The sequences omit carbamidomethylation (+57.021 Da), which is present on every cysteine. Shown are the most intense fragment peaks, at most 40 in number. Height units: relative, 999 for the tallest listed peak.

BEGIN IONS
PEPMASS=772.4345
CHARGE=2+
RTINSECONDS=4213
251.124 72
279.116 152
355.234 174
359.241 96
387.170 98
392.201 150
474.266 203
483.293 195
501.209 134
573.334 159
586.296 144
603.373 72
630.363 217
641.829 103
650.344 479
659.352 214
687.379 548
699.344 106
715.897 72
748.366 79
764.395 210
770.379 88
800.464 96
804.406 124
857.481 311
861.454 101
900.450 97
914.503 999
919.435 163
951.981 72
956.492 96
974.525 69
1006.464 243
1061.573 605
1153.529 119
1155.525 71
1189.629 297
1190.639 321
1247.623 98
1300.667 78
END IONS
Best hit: ILQQFGGINVDALR (prob. 99%)
Elemental formula: C69H114N20O20
Precursor mass error: +1.7 ppm
Backbone bonds with an ion: 11 of 13
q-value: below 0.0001
Neutral mass: 1542.854 Da
Residues the ladder does not order: A12-R14
Peak labels: 355.234 = b3 | 359.241 = y3 | 474.266 = y4 | 483.293 = b4 | 573.334 = y5 | 630.363 = b5 | 650.344 = y12-H2O++ | 659.352 = y12++ | 687.379 = b6 | 715.897 = y13++ | 800.464 = y7 | 857.481 = b8 | 914.503 = y9 | 1061.573 = y10 | 1189.629 = y11 | 1190.639 = y11 M+1 | 1300.667 = y12-NH3

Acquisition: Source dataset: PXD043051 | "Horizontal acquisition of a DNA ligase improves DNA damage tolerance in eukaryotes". Organism: Adineta vaga. Conditions of this sample: material: whole animal soluble protein extract. Digested with trypsin. The mass spectrometer used for acquisition was timsTOF Pro.